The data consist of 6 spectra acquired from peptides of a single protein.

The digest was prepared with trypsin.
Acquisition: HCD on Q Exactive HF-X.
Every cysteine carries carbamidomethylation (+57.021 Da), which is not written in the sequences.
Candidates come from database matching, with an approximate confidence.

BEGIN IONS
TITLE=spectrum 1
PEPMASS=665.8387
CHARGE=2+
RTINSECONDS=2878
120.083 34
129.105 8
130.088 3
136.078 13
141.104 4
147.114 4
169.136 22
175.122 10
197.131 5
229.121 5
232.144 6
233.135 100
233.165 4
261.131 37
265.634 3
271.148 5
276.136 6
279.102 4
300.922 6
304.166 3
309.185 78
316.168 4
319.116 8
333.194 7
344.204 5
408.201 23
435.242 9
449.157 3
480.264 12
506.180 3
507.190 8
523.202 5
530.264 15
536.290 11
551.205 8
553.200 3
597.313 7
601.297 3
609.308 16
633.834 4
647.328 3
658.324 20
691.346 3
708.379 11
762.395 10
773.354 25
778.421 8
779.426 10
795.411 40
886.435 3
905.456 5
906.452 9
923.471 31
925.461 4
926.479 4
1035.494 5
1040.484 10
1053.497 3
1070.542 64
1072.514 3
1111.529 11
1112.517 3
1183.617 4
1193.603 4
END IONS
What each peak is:
y1 +R 175.122
y2 +G 232.144
y3 +T 333.194
y4 +F 480.264
y5 +E 609.308
y6 +V 708.379
y7 +S 795.411
y8 +Q 923.471
y9 +F 1070.542
y10 +I 1183.617
b2 +M[Oxidation]I 261.131
b3 +F 408.201
y3-NH3 316.168
y6-NH3 691.346
y8-H2O 905.456
y8-NH3 906.452
b2-CH4SO 197.131
b3-CH4SO 344.204
a2 233.135
parent-CH4SO++ 633.834
int(VE) 229.121
int(FQ) 276.136
F immonium 120.083
Candidates, best first:
1. M[Oxidation]IFQSVEFTGR, 99%
Probable second peptide in the scan: KGFAEASAYDAIDGAPEER [z=3] - y2 304.166, y4 530.264, y6 658.324, y7 773.354, y8 886.435, b9 925.461, b10 1040.484, b11 1111.529

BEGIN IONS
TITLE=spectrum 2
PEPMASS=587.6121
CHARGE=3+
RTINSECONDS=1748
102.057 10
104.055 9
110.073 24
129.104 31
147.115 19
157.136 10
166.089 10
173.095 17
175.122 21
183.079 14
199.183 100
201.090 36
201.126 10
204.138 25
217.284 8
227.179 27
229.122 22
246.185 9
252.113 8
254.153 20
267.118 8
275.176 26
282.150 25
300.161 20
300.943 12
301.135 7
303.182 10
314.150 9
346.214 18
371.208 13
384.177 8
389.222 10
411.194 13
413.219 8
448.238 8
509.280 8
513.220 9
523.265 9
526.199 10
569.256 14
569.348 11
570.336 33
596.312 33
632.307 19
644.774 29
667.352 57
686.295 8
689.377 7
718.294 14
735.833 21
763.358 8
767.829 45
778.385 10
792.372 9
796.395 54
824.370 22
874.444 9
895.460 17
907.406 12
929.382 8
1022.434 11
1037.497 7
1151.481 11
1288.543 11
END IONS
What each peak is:
y1 +K 147.115
y2 +G 204.138
y3 +A 275.176
y4 +N 389.222
y6 +NE 632.307
y7 +M 763.358
y9 +GS 907.406
y10 +D 1022.434
y11 +E 1151.481
y12 +H 1288.543
y12++ 644.774
y13++ +M[Oxidation] 718.294
y14++ +V 767.829
y15++ +I 824.370
b2 +II 227.179
y1-H2O 129.104
y4-H2O 371.208
y13-CH4SO++ 686.295
y14-CH4SO++ 735.833
y15-CH4SO++ 792.372
a2 199.183
int(VM[Oxidation]H) 384.177
int(VM[Oxidation]HE) 513.220
E immonium 102.057
M immonium 104.055
H immonium 110.073
Candidates, best first:
1. IIVM[Oxidation]HEDGSMNENAGK, 99%

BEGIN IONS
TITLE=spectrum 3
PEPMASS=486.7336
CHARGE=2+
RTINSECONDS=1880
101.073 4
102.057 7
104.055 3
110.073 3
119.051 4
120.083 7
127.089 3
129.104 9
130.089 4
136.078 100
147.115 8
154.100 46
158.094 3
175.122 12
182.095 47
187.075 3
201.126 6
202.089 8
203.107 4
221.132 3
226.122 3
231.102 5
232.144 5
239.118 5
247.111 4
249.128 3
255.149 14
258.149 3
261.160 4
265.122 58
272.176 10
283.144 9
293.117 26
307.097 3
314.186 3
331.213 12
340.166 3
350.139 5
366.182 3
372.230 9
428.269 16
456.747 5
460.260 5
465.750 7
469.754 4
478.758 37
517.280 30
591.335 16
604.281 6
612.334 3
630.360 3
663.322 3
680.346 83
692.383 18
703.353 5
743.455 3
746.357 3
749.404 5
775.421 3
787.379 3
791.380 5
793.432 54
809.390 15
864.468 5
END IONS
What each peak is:
y1 +R 175.122
y2 +G 232.144
y3 +V 331.213
y4 +E 460.260
y5 +G 517.280
y6 +Y 680.346
y7 +E 809.390
b2 +YE 293.117
y1-NH3 158.094
y3-NH3 314.186
y6-NH3 663.322
y7-H2O 791.380
a2 265.122
int(GE) 187.075
int(EYG) 350.139
E immonium 102.057
Y immonium 136.078
Candidates, best first:
1. YEYGEVGR, 99%

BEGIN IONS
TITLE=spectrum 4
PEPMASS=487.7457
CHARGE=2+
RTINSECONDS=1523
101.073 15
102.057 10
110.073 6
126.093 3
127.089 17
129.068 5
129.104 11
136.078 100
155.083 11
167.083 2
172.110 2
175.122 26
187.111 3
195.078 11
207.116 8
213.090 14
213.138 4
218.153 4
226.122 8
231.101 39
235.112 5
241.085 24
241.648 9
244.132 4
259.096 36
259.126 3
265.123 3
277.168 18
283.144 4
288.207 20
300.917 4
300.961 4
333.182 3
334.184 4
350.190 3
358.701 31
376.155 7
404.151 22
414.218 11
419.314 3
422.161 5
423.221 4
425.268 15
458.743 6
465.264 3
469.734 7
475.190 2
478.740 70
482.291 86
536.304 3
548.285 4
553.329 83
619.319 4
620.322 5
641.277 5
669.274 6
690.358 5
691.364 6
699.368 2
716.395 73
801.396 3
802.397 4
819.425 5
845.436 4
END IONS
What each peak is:
y1 +R 175.122
y2 +I 288.207
y3 +H 425.268
y4 +G 482.291
y4++ 241.648
y5 +A 553.329
y5++ 277.168
y6 +Y 716.395
y6++ 358.701
y7 +E 845.436
y7++ 423.221
b2 +EE 259.096
b3 +Y 422.161
y4-NH3 465.264
y5-NH3 536.304
y6-NH3 699.368
y6-NH3++ 350.190
y7-H2O++ 414.218
b2-H2O 241.085
b3-H2O 404.151
b4-H2O 475.190
b6-H2O 669.274
a1 102.057
a2 231.101
parent-H2O++ 478.740
int(AG-CO) 101.073
int(AG) 129.068
int(YA-CO) 207.116
int(YA) 235.112
H immonium 110.073
Y immonium 136.078
Candidates, best first:
1. EEYAGHIR, 99%

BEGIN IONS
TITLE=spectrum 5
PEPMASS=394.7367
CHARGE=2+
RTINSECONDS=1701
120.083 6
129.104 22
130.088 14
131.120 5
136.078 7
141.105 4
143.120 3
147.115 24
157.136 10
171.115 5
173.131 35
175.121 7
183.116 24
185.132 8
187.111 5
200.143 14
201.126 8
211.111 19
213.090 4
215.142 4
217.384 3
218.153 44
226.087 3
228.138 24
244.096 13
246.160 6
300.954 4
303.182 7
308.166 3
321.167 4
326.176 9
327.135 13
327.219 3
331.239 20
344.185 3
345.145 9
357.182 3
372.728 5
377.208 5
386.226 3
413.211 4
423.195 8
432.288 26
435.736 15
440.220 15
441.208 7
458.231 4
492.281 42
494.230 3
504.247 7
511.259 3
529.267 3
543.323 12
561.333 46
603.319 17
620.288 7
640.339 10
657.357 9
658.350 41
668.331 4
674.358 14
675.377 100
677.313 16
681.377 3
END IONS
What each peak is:
y1 +K 147.115
y2 +A 218.153
y3 +I 331.239
y4 +T 432.288
y5 +E 561.333
y6 +N 675.377
b2 +LN 228.138
b3 +E 357.182
b4 +T 458.231
y1-H2O 129.104
y1-NH3 130.088
y2-NH3 201.126
y5-H2O 543.323
y6-NH3 658.350
b2-NH3 211.111
b4-H2O 440.220
b4-NH3 441.208
a2 200.143
parent-NH3++ 386.226
int(IA-CO) 157.136
int(IA) 185.132
int(TI) 215.142
int(NE-H2O) 226.087
int(NE) 244.096
int(ETI-H2O) 326.176
int(NET-H2O) 327.135
int(ETI) 344.185
int(NET) 345.145
Candidates, best first:
1. LNETIAK, 99%

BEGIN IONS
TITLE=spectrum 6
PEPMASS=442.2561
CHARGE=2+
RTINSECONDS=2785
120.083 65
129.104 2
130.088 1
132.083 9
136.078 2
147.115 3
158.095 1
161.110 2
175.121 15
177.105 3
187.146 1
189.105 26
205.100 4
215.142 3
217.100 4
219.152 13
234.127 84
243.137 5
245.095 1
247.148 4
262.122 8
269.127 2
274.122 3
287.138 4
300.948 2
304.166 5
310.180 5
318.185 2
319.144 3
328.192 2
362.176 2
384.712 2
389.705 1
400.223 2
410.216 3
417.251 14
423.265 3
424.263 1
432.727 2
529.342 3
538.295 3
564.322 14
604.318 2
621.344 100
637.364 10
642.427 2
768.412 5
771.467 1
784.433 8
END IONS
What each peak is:
y1 +K 147.115
y2 +Y 310.180
y3 +L 423.265
y4 +D 538.295
y5 +V 637.364
y6 +F 784.433
b2 +VF 247.148
y1-H2O 129.104
y1-NH3 130.088
a2 219.152
int(VDL) 328.192
int(FVD) 362.176
F immonium 120.083
Y immonium 136.078
Candidates, best first:
1. VFVDLYK, 99%

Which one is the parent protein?
Valine--tRNA ligase (valS, A0A291C1F8, Brochothrix thermosphacta).

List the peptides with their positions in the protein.
EEYAGHIR (125-132), VFVDLYK (162-168), IIVMHEDGSMNENAGK (298-313), MIFQSVEFTGR (494-504), LNETIAK (613-619), YEYGEVGR (627-634).

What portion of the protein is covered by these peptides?
Sequence coverage is 6% (57 of 879 residues).